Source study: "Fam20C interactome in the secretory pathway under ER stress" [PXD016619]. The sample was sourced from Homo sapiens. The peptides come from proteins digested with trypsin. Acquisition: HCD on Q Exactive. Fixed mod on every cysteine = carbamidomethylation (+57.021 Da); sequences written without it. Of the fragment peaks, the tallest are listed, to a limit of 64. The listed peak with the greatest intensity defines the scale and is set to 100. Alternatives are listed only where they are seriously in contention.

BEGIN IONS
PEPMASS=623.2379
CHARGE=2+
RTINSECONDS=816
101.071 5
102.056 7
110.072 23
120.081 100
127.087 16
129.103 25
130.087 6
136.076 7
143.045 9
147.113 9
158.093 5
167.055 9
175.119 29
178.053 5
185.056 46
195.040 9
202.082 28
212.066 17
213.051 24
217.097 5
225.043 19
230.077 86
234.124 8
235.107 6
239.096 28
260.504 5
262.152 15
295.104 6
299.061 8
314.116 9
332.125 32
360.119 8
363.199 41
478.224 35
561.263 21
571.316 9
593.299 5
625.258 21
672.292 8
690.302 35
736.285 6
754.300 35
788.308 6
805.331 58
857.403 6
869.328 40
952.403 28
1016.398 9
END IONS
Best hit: DNFDEM(+15.99)DTSR
Confidence: 0.99
Other candidates: nothing close
Mods: oxidation on M6
Theoretical neutral mass: 1244.4615 Da
Precursor error: -0.2 ppm
Bond coverage: 8 of 9
Source protein: Tubulin gamma-1 chain (TUBG1, P23258)
Position in protein: 416-425
Organism: Homo sapiens
Precursor neutral mass: 1244.461 Da
Annotated peaks: 120.081 Imm-F, 230.077 b2, 805.331 y7-CH4SO, 363.199 y3, 869.328 y7, 754.300 y6, 478.224 y4, 690.302 y6-CH4SO, 175.119 y1, 202.082 a2, 952.403 y8-CH4SO, 213.051 b2-NH3, 561.263 y5-CH4SO, 625.258 y5, 212.066 b2-H2O, 262.152 y2, 1016.398 y8, 360.119 b3-NH3, 102.056 Imm-E, 736.285 y6-H2O, 158.093 y1-NH3